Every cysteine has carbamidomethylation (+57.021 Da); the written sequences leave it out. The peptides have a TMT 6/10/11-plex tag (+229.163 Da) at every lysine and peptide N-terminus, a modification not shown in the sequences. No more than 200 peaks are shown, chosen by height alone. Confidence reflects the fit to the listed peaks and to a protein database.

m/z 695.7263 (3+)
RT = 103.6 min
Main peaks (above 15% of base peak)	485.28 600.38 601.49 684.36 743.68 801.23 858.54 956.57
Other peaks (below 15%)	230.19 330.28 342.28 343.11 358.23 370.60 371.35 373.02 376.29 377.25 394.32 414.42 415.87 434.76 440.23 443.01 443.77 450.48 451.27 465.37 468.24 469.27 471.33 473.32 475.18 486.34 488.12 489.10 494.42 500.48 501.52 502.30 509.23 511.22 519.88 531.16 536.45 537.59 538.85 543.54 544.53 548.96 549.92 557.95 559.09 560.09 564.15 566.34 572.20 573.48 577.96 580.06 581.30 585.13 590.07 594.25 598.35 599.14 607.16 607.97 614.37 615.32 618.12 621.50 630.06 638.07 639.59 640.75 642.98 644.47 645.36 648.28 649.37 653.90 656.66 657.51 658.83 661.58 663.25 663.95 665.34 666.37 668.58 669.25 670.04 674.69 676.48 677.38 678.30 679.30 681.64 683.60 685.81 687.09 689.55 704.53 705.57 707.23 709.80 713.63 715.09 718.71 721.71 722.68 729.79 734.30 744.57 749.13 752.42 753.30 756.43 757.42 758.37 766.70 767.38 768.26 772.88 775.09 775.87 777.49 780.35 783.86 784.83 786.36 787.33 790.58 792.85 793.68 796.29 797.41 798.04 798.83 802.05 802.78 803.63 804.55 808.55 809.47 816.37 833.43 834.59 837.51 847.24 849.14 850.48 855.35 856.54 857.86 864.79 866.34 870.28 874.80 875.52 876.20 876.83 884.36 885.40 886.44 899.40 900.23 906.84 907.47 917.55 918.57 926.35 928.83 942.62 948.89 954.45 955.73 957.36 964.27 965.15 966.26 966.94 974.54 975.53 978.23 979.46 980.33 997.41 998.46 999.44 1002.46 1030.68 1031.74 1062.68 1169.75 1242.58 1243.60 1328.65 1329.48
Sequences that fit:
1. QIFSVILRPSDDNPVR | very strong, 99%
Modified residues: only the fixed ones | Formula: C90[13C]4H154N25[15N]O27 | Precursor error: -0.5 ppm | Bonds covered: 10 of 15 | Observed mass: 2084.157 Da
Peaks accounted for: b12^2+ (801.23); b11^2+ (743.68); y4 (485.28); y5 (600.38); y15^2+ (864.79); b14^2+ (906.84); b8^2+ (594.25); y8 (899.40); b13^2+ (857.86); b10^2+ (685.81); y8 isotope (900.23); b6 (917.55); y4 isotope (486.34); y3 (371.35); b5 (804.55); b6 isotope (918.57); b7 (1030.68); b7 isotope (1031.74)

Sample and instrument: Sample species: Homo sapiens. Sample conditions: fraction: 5. The sample was digested using trypsin. Precursors were fragmented using CID; instrument: Orbitrap Fusion Lumos. The fragment scans are low resolution (about ±0.5 m/z).